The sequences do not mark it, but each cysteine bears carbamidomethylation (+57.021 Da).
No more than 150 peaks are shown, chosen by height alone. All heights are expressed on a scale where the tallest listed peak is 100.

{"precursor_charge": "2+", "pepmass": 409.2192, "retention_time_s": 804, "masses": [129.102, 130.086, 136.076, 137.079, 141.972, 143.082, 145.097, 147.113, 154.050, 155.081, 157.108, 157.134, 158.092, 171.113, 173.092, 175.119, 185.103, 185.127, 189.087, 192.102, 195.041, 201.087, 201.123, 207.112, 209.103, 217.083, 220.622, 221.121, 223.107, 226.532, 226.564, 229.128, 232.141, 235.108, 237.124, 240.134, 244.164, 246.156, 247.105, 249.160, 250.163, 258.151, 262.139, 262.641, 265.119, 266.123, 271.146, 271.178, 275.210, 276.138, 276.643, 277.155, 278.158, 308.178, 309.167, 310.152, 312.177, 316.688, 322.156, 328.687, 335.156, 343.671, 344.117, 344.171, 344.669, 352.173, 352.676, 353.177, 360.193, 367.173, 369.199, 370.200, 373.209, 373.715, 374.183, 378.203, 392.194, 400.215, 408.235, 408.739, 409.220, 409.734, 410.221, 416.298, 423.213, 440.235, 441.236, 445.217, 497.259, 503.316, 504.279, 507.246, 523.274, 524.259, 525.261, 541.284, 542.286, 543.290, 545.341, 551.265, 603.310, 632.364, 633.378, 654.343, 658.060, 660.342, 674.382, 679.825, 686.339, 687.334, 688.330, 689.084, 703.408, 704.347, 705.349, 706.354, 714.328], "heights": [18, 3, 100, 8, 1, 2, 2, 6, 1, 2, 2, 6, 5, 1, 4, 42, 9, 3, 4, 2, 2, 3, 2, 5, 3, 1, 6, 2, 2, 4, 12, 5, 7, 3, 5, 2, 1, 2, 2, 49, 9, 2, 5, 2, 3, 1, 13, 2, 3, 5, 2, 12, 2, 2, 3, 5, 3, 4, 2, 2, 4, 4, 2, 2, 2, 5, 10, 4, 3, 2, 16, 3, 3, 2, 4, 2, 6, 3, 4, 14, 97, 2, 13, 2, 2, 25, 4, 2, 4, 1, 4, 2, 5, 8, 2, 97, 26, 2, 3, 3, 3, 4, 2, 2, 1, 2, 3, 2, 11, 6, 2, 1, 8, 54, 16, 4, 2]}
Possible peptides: {"IYTAHGR": "firm, 99%"}
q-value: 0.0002
Neutral mass: 816.424 Da
What each peak is:
mz,ion
136.076,immonium Y
137.079,immonium Y+i
145.097,internal TA-28
155.081,internal TA-18
157.108,y1-18
158.092,y1-17
173.092,internal TA
175.119,y1
209.103,internal AH
220.622,y4^2
221.121,y4^2+i
232.141,y2
237.124,internal YT-28
247.105,internal YT-18
249.160,a2
250.163,a2+i
262.139,y5-18^2
262.641,y5-18^2+i
265.119,internal YT
266.123,internal AHG
271.146,y5^2
277.155,b2
278.158,b2+i
310.152,internal TAH
343.671,y6-18^2
344.171,y6-18^2+i
344.669,y6-18^2+2i
352.173,y3-17
352.676,y6^2
353.177,y6^2+i
360.193,b3-18
367.173,internal TAHG
369.199,y3
370.200,y3+i
378.203,b3
400.215,precursor-18^2
409.220,precursor^2
423.213,y4-17
440.235,y4
441.236,y4+i
523.274,y5-18
524.259,y5-17
525.261,y5-17+i
541.284,y5
542.286,y5+i
543.290,y5+2i
686.339,y6-18
704.347,y6
705.349,y6+i
706.354,y6+2i

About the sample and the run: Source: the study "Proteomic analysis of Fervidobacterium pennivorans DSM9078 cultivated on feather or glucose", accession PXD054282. The sample is from Fervidobacterium pennivorans DSM 9078. Recorded for this sample: strain: DSM 9078; genome: CP003260. Proteins were subjected to digestion with trypsin. Measured on Orbitrap Exploris 480.